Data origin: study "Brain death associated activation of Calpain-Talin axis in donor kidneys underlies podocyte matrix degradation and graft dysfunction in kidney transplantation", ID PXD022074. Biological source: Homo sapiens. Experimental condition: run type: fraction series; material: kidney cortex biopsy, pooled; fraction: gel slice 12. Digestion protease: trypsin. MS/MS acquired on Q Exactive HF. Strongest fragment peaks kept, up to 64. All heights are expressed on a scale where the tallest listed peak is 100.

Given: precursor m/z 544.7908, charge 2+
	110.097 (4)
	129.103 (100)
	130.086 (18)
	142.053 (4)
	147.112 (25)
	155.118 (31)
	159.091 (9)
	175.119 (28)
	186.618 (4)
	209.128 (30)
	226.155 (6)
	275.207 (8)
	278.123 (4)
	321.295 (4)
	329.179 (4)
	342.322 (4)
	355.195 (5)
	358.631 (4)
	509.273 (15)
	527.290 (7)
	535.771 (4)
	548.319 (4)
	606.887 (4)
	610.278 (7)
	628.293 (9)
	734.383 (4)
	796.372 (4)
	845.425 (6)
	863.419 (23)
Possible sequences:
1) [+26.0157]-AKEEGSWKK [85%]
Intensity explained: 65% | Bond coverage: 6 of 8 | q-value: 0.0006 | Protein's organism: Homo sapiens | Measured neutral mass: 1087.567 Da
Peak assignments: 129.10 y1-H2O | 130.09 y1-NH3 | 147.11 y1 | 159.09 imm. W | 209.13 b2-NH3 | 226.16 b2 | 275.21 y2 | 355.20 b3 | 548.32 y4 | 610.28 b6-H2O | 628.29 b6 | 734.38 y6 | 863.42 y7